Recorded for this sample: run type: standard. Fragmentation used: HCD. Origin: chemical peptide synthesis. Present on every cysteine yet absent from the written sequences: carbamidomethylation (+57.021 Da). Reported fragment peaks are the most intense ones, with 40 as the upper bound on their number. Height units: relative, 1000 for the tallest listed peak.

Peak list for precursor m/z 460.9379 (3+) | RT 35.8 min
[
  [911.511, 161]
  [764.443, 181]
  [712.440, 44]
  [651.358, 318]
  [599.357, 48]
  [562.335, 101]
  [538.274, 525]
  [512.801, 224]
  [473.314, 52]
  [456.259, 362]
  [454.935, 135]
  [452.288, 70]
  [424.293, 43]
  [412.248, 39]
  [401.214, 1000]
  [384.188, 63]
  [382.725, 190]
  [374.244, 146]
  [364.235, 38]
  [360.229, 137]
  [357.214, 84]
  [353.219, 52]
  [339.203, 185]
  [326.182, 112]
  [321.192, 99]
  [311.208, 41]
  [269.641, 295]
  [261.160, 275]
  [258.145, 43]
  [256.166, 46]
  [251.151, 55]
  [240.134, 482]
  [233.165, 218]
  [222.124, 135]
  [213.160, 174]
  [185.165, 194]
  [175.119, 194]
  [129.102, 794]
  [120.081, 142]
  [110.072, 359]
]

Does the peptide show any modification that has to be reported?
Modifications to report: none.

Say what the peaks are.
175.119 (y_1), 401.214 (y_3), 538.274 (y_4), 269.641 (y_4^2), 651.358 (y_5), 326.182 (y_5^2), 764.443 (y_6), 382.725 (y_6^2), 911.511 (y_7), 456.259 (y_7^2), 512.801 (y_8^2), 562.335 (y_9^2), 258.145 (b_2), 357.214 (b_3), 384.188 (y_3-17), 240.134 (b_2-18), 339.203 (b_3-18), 452.288 (b_4-18), 599.357 (b_5-18), 712.440 (b_6-18), 454.935 (precursor-18^3), 185.165 (int. VL-28), 213.160 (int. VL), 233.165 (int. LF-28), 251.151 (int. LH), 261.160 (int. LF), 360.229 (int. VLF), 364.235 (int. LLH), 374.244 (int. LFL), 473.314 (int. VLFL), 110.072 (imm H), 120.081 (imm F)

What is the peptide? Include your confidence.
EKVLFLLHPER [0.99]

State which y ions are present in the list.
y1, y3, y4, y5, y6, y7, y8 and y9.

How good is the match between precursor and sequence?
The m/z calculates to 460.9381, so the error is -0.5 ppm.

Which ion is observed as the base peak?
The ion observed at m/z 401.214 is y_3. It represents the last 3 residues (PER), charge 1+.